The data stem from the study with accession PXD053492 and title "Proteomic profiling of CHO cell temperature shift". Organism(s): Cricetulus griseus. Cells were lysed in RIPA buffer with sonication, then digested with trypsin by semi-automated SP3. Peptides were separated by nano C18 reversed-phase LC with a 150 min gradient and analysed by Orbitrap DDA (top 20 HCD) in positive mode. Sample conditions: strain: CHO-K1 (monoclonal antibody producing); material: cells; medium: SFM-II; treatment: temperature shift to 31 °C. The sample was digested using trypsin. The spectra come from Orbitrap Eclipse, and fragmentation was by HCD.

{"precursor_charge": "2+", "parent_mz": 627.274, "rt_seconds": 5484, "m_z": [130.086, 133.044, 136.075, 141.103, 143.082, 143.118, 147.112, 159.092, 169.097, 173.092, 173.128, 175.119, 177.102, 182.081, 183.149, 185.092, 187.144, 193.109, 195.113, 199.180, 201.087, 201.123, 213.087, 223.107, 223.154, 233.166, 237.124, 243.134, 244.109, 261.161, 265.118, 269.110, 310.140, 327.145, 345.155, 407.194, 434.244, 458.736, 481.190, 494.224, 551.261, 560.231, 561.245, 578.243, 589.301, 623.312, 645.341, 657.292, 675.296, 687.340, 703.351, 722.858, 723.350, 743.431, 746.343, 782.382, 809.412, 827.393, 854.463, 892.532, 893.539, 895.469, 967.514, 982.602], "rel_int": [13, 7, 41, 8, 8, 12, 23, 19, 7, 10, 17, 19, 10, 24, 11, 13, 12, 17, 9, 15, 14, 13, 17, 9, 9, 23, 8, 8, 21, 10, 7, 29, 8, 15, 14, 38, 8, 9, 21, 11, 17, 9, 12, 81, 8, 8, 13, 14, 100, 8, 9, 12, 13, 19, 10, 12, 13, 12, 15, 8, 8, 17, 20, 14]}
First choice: GWTYAPPPDSY (very high, 99%)
Modified residues: none | Elemental formula: C60H76N12O18 | Share of listed intensity explained: 45% | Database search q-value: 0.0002
Labelled peaks: 182.081 = y1; 269.110 = y2; 481.190 = y4; 578.243 = y5; 675.296 = y6; 746.343 = y7; 244.109 = b2; 345.155 = b3; 560.231 = y5-18; 657.292 = y6-18; 327.145 = b3-18; 561.245 = b5-18; 310.140 = int PPD; 407.194 = int PPPD; 494.224 = int PPPDS; 136.075 = Imm-Y; 159.092 = Imm-W